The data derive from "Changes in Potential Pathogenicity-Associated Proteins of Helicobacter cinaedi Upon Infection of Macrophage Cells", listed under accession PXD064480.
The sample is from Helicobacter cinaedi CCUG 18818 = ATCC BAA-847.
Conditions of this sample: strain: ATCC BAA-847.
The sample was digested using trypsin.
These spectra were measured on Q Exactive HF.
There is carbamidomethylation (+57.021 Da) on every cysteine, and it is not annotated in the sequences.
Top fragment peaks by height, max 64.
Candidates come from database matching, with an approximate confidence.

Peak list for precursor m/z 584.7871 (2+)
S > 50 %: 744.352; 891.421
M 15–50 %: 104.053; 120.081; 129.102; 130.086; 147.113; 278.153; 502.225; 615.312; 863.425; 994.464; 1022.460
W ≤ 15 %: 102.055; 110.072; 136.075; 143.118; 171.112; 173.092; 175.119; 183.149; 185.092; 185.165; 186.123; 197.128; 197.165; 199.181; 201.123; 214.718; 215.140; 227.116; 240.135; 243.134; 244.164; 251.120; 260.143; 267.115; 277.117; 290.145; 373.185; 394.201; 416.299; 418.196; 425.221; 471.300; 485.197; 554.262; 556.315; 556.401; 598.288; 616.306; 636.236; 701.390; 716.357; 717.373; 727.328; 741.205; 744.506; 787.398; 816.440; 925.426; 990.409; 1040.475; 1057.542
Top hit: SREEIEFMK, 99%
Modifications: none
Elemental formula: C50H81N13O17S
Calculated mass: 1167.5594 Da
Precursor error: +0.2 ppm
Organism: Helicobacter cinaedi
Neutral mass: 1167.560 Da
Labelled peaks: 147.113: y1, 278.153: y2, 425.221: y3, 554.262: y4, 925.426: y7, 373.185: b3, 502.225: b4, 615.312: b5, 744.352: b6, 891.421: b7, 1022.460: b8, 129.102: y1-H2O, 130.086: y1-NH3, 260.143: y2-H2O, 227.116: b2-NH3, 485.197: b4-NH3, 598.288: b5-NH3, 727.328: b6-NH3, 716.357: a6, 863.425: a7, 994.464: a8, 215.140: int. EI-CO, 243.134: int. EI, 277.117: int. EF, 102.055: E immonium, 104.053: M immonium, 120.081: F immonium